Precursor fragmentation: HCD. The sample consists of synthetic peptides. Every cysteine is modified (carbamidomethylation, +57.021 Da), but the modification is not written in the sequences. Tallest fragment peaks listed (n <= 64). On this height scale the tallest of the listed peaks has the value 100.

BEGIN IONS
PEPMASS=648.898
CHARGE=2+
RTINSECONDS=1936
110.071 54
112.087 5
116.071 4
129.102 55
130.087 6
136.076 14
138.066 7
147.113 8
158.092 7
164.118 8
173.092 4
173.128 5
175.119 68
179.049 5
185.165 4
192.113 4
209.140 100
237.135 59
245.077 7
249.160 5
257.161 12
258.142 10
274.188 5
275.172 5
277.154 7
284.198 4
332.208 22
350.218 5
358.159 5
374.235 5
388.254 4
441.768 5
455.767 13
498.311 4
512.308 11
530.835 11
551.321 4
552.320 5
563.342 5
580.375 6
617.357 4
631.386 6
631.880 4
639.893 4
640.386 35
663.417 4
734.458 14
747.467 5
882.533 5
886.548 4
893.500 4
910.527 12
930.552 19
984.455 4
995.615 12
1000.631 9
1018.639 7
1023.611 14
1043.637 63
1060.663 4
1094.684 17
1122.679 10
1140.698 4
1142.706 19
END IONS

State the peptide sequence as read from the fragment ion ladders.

The precursor has m/z 648.898 and charge 2+, which gives a neutral mass of 1295.781 Da.

Take water plus a proton (19.018) as the start and read the y series from the C-terminus:
y1 175.119: +156.101 = R
y2 274.188: +99.069 = V
y ion 663.417: +389.229 = a gap of unknown composition
y ion 734.458: +71.041 = A
y ion 1060.663: +326.205 = a gap of unknown composition
Subtract the last y ion from the whole peptide (MH+): 236.13 = perhaps H + V (order unknown)

The b ions, taken from the N-terminus, build up from a proton (1.007):
b2 237.135: +236.128 = perhaps H + V (order unknown)
b3 350.218: +113.083 = L/I
b5 563.342: +213.124 = perhaps G + R, or N + V (order unknown)
b7 747.467: +184.125 = perhaps A + L/I (order unknown)
b8 910.527: +163.060 = Y
b9 1023.611: +113.084 = L/I
b10 1122.679: +99.068 = V
MH+ - H2O - last b ion: 156.10 = R

From b 747.467, y 663.417 and the neutral mass: 113.09 = L/I

Reading, N- to C-terminus: (236.128 Da)L(213.124 Da)ALYLVR (unresolved stretches are given as masses). Each L may be isoleucine.

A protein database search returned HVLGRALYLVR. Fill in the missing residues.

- HV: calculated 236.127, observed 236.128
- GR: calculated 213.123, observed 213.124
Whole peptide: calculated 1295.783 Da, measured 1295.781.

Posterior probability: 0.99
Peak labels:
110.071 → imm H
112.087 → imm R-NH3
136.076 → imm Y
158.092 → y1-NH3
175.119 → y1
209.140 → a2
237.135 → b2
249.160 → internal-LY-CO
257.161 → y2-NH3
274.188 → y2
277.154 → internal-LY
350.218 → b3
374.235 → b7++
455.767 → b8++
512.308 → b9++
530.835 → y9++
563.342 → b5
580.375 → y10++
617.357 → b6-NH3
639.893 → p-H2O++
640.386 → p-NH3++
663.417 → y5
734.458 → y6
747.467 → b7
882.533 → a8
893.500 → b8-NH3
910.527 → b8
930.552 → y8-NH3
995.615 → a9
1023.611 → b9
1043.637 → y9-NH3
1060.663 → y9
1094.684 → a10
1122.679 → b10
1142.706 → y10-NH3